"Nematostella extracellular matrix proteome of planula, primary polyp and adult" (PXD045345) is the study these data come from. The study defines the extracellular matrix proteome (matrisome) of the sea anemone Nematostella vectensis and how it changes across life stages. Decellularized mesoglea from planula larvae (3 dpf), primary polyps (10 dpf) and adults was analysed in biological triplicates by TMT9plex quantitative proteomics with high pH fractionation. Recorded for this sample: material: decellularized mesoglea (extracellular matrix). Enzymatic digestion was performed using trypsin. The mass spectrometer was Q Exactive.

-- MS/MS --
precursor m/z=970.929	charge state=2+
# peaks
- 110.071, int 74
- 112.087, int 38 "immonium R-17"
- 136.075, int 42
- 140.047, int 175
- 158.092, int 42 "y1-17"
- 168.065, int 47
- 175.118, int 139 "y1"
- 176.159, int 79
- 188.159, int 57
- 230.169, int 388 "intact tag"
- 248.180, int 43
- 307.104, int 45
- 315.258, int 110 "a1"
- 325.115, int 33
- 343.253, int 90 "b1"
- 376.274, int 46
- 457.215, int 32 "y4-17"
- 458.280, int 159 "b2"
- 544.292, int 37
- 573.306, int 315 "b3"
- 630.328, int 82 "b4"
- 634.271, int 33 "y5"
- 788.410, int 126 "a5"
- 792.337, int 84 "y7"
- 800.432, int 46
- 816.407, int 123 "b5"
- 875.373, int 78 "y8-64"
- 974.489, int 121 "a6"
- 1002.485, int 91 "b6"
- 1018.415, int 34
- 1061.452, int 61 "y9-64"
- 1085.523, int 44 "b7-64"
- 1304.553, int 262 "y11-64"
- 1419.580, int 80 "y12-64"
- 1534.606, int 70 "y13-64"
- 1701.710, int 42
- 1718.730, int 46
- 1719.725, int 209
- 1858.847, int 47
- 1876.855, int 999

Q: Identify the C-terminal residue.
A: The residue is arginine (R).

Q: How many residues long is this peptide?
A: Residues: 14.

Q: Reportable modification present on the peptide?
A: Yes. The peptide carries the following: a TMT 6/10/11-plex tag on the N-terminus, oxidation on M7 and carbamidomethylation on C10.

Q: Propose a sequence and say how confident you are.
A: [+229.1629]-IDDGWWM[+15.9949]GTC[+57.0215]NGQR
Confidence: 0.99

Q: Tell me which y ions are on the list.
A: y1, y5 and y7.

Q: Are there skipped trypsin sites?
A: None were missed.